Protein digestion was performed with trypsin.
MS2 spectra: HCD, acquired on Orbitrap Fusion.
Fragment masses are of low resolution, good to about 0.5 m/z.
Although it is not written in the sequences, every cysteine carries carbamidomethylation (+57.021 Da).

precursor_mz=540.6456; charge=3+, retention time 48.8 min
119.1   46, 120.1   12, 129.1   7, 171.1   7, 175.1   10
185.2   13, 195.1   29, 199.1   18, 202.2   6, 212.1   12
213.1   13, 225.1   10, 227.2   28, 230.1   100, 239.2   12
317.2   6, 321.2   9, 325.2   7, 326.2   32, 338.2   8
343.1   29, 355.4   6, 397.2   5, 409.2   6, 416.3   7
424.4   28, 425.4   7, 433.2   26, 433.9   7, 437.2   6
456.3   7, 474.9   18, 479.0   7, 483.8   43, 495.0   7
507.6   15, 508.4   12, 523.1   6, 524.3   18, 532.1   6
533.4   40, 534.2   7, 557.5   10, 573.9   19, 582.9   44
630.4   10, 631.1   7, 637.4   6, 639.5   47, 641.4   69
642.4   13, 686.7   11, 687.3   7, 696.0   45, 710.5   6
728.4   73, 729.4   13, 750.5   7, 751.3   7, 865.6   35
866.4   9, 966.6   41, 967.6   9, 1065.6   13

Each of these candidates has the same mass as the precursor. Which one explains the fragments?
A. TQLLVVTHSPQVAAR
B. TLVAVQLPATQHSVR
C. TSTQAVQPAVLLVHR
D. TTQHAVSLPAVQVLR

Option A. The b and y ion matches total 18 for A, 3 for B, 3 for C and 2 for D.

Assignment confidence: 99%
Assignments: 230.1 (b2); 728.4 (y7); 641.4 (y6); 639.5 (y12++); 696.0 (y13++); 582.9 (y11++); 483.8 (y9++); 966.6 (y9); 533.4 (y10++); 865.6 (y8); 326.2 (b3-NH3); 343.1 (b3); 424.4 (y8-H2O++); 433.2 (y8++); 573.9 (y11-H2O++); 474.9 (y9-H2O++); 524.3 (y10-H2O++); 1065.6 (y10); 213.1 (b2-NH3); 642.4 (y6 13C); 729.4 (y7 13C); 212.1 (b2-H2O); 175.1 (y1); 630.4 (y12-H2O++); 967.6 (y9 13C); 321.2 (y6++); 866.4 (y8 13C); 416.3 (y4); 325.2 (b3-H2O); 456.3 (b4); 710.5 (y7-H2O); 202.2 (a2); 317.2 (y3); 637.4 (b6-NH3)